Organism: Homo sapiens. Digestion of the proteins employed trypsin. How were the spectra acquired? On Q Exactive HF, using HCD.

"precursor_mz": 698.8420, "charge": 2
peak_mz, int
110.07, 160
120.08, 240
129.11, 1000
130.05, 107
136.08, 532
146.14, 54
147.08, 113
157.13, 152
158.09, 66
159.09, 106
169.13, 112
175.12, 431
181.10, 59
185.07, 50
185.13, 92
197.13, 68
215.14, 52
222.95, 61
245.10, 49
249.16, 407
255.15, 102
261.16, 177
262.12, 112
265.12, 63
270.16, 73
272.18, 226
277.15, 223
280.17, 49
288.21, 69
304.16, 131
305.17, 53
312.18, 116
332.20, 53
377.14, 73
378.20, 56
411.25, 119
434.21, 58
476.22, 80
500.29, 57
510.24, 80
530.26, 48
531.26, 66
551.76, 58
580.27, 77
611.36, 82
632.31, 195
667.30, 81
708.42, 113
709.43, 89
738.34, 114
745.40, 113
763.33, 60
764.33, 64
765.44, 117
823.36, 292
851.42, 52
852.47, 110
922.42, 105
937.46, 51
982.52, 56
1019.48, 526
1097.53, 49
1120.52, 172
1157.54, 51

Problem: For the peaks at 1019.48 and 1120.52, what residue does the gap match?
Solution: The spacing of 101.04 matches threonine (T), whose residue mass is 101.05.

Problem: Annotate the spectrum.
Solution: 175.12 = y1 +R; 304.16 = y2 +E; 580.27 = y4 +FE; 823.36 = y6 +NE; 922.42 = y7 +V; 1019.48 = y8 +P; 510.24 = y8++; 1120.52 = y9 +T; 277.15 = b2 +LY; 378.20 = b3 +T; 158.09 = y1-NH3; 551.76 = y9-H2O++; 249.16 = a2; 120.08 = F immonium; 136.08 = Y immonium

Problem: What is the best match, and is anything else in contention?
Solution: LYTPVNEFEER
Posterior probability: 99%

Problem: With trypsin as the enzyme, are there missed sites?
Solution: No missed sites.